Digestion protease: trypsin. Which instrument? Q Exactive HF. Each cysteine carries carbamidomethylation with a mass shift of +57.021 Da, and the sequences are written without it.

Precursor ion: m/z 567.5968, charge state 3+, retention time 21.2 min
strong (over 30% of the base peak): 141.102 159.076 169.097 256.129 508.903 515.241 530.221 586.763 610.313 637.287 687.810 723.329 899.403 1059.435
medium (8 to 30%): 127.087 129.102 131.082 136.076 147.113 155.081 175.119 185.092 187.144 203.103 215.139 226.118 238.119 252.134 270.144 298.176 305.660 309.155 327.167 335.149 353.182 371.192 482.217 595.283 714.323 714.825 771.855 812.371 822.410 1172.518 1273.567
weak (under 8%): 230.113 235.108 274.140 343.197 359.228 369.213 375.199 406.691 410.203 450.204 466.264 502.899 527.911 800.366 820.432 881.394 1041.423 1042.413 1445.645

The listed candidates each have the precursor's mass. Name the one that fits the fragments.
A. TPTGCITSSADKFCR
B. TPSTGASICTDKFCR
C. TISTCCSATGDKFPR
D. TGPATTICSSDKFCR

The answer is D, TGPATTICSSDKFCR. Matched fragment ions of the b and y series: 6 for A, 7 for B, 4 for C and 23 for D.

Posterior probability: 99%
Marked peaks: 175.12: y1; 335.15: y2; 482.22: y3; 610.31: y4; 305.66: y4++; 812.37: y6; 406.69: y6++; 899.40: y7; 450.20: y7++; 1059.44: y8; 530.22: y8++; 1172.52: y9; 586.76: y9++; 1273.57: y10; 637.29: y10++; 687.81: y11++; 1445.65: y12; 723.33: y12++; 771.86: y13++; 800.37: y14++; 159.08: b2; 256.13: b3; 327.17: b4; 881.39: y7-H2O; 1041.42: y8-H2O; 1042.41: y8-NH3; 714.32: y12-H2O++; 238.12: b3-H2O; 309.16: b4-H2O; 410.20: b5-H2O; 131.08: a2; 127.09: int GP-CO; 141.10: int PA-CO; 155.08: int GP; 169.10: int PA; 185.09: int TT-H2O; 187.14: int TI-CO; 203.10: int TT; 215.14: int TI; 226.12: int GPA; 252.13: int PAT-H2O; 270.14: int PAT; 274.14: int ATT; 371.19: int PATT; 714.83: y12-H2O++ isotope